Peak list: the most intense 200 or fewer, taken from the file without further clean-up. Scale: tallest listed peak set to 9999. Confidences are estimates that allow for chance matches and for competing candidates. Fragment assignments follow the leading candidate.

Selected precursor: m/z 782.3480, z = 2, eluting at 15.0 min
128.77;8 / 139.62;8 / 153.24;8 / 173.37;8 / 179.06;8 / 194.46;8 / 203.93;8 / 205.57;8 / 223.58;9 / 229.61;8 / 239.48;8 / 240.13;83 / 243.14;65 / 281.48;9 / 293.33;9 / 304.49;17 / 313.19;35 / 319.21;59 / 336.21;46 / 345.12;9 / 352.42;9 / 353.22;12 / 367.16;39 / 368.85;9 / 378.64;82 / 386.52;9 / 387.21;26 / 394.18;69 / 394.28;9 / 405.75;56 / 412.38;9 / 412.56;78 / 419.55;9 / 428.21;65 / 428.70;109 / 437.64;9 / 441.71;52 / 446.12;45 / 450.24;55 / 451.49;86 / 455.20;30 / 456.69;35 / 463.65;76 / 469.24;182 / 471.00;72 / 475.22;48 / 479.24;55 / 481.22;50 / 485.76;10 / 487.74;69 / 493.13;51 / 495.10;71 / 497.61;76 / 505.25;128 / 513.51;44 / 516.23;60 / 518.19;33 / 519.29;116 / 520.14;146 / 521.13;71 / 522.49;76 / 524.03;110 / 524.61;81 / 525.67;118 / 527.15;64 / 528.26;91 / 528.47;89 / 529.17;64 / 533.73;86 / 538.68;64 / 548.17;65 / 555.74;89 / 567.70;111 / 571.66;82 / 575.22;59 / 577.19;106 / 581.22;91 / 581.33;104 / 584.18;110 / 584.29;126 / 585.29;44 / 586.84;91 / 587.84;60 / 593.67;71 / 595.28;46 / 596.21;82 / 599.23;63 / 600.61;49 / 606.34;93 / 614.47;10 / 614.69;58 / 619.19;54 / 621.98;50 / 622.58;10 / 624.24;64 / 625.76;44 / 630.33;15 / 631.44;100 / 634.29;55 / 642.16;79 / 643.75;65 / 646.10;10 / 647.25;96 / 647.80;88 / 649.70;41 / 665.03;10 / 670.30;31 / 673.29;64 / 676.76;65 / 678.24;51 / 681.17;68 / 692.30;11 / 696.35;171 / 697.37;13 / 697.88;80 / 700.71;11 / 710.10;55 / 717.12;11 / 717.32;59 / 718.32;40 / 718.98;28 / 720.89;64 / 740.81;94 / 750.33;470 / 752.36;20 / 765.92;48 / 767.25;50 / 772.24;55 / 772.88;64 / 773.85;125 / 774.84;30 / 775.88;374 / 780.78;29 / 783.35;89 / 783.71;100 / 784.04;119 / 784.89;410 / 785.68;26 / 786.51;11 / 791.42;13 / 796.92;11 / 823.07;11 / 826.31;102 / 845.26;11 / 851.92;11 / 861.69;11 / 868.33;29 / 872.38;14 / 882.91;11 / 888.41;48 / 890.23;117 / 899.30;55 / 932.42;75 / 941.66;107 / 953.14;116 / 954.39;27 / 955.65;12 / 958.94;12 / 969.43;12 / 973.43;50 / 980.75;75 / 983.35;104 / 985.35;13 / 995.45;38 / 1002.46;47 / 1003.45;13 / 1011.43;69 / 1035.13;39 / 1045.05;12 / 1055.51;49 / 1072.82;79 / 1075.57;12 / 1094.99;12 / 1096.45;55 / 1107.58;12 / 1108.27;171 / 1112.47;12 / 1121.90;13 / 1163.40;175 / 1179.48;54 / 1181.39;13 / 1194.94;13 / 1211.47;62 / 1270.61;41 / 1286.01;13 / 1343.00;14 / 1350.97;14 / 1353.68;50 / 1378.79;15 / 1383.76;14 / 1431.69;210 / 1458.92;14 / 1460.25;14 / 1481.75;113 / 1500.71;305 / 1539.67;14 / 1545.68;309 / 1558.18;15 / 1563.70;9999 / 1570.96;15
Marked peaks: {"634.29": "y5", "1096.45": "y9", "1211.47": "y10", "240.13": "b2", "353.22": "b3", "581.33": "b5", "696.35": "b6", "717.32": "y6-CH4SO", "450.24": "b4-H2O", "773.85": "precursor-NH3²⁺", "1563.70": "precursor", "718.32": "y6-CH4SO 13C"}
Proposed peptide: [-17.0265]-QKIDLDSM[+15.9949]ENSER, weak, 60%
Precursor neutral mass: 1562.681 Da

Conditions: Organisms in this study: Caenorhabditis elegans and Homo sapiens. Sample details: strain: Flp-In T-REx 293 (HEK293-derived). Proteins were proteolysed with trypsin. Spectra were acquired on timsTOF Pro.